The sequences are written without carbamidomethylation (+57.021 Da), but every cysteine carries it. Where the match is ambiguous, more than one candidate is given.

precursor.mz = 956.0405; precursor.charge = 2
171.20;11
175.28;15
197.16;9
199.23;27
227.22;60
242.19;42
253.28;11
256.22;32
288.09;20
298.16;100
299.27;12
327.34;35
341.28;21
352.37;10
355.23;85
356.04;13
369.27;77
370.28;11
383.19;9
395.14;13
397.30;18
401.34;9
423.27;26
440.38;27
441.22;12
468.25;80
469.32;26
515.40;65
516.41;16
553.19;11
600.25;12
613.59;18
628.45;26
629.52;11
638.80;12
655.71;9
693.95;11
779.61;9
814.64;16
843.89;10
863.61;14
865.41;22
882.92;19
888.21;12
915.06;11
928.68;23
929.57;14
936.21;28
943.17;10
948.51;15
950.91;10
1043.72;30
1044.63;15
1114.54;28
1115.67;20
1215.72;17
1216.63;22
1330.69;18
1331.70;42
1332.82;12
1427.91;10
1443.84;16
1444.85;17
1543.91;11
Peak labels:
mz,ion
175.28,y1 +R
288.09,y2 +L
401.34,y3 +I
515.40,y4 +N
628.45,y5 +I
814.64,y6 +W
928.68,y7 +N
1043.72,y8 +D
1114.54,y9 +A
1215.72,y10 +T
1330.69,y11 +D
1443.84,y12 +I
227.22,b2 +LL
298.16,b3 +A
369.27,b4 +A
468.25,b5 +V
383.19,y3-H2O
779.61,b8-H2O
199.23,a2
341.28,a4
440.38,a5
370.28,b4 isotope
469.32,b5 isotope
516.41,y4 isotope
629.52,y5 isotope
929.57,y7 isotope
1044.63,y8 isotope
1115.67,y9 isotope
1444.85,y12 isotope
Match: LLAAVIDTADNWINILR - high, 99%
Modified residues: none; Elemental formula: C87H143N23O25; Theoretical neutral mass: 1910.0625 Da; Explained intensity: 56%; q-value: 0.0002; Species: Methylorubrum extorquens

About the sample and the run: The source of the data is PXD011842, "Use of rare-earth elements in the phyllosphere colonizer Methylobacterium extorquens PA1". Biological source: Methylorubrum extorquens PA1. Conditions of this sample: strain: PA1; material: bacterial cells. Peptides were produced with trypsin as the protease. Mass spectrometer Orbitrap Fusion, fragmentation HCD. Fragment tolerance: 0.5 m/z.